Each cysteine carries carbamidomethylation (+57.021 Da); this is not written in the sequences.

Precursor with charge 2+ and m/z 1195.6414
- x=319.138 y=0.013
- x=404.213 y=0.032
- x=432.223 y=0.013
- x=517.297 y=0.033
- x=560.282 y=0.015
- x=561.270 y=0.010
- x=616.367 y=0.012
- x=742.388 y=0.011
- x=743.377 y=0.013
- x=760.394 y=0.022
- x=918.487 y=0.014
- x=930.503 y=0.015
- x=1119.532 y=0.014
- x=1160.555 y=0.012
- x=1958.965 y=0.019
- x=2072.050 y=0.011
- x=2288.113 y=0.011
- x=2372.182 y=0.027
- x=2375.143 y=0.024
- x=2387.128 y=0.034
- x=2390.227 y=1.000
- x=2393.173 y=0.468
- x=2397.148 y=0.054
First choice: NGFIQSLKDDPSVSKEILAEAK at M+1, 60% or another sequence or form, 40%
Measured neutral mass: 2389.268 Da (M+1 peak)
Fragment annotation: b3 319.138 | b4 432.223 | b5 560.282 | b7 760.394 | b7-H2O 742.388 | b7-NH3 743.377

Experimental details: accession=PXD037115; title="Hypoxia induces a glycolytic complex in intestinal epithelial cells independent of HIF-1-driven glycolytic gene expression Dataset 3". The biological source of the sample is Homo sapiens. Conditions of this sample: strain: Caco-2; material: cells. Cleaved with trypsin. For these measurements the instrument was Q Exactive. The software merged each recognised isotope cluster into one peak at charge 1.